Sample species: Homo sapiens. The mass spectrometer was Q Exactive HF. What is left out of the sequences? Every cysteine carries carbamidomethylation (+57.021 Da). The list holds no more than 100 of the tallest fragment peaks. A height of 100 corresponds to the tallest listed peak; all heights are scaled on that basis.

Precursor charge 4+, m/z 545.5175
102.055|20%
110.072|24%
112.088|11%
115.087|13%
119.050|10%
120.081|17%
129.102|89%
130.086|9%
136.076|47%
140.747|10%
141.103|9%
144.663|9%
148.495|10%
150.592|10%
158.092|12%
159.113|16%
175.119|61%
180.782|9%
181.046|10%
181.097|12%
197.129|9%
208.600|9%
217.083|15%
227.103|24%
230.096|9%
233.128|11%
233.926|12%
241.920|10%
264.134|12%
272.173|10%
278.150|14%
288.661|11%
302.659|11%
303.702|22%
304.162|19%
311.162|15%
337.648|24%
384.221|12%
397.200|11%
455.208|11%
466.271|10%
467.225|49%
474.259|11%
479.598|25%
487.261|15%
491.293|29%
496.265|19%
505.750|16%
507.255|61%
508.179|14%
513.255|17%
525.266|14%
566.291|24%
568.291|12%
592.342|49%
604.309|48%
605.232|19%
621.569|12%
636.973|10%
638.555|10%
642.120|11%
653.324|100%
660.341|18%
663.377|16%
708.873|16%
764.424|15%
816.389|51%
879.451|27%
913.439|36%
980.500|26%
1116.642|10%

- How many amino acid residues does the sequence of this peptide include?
  The peptide has 19 residues.

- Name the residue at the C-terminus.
  R = arginine.

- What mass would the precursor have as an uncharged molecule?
  M = (m/z − 1.00728) × 4 = 2178.041 Da.

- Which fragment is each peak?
  175.119 -> y1 +R, 491.293 -> y4 +STK, 592.342 -> y5 +T, 663.377 -> y6 +A, 764.424 -> y7 +T, 879.451 -> y8 +D, 980.500 -> y9 +T, 660.341 -> y12^2 +PEL, 708.873 -> y13^2 +P, 158.092 -> y1-17, 568.291 -> b5-98, 102.055 -> E immonium, 112.088 -> R-17 immonium

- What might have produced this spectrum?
  IPCKS(ph)PPPELTDTATSTKR (0.99)

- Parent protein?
  Proliferation marker protein Ki-67 (MKI67, P46013), residues 2584 to 2602.

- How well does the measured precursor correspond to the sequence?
  The m/z calculates to 545.5171, so the error is +0.8 ppm.

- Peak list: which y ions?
  y1, y4, y5, y6, y7, y8, y9, y12 and y13.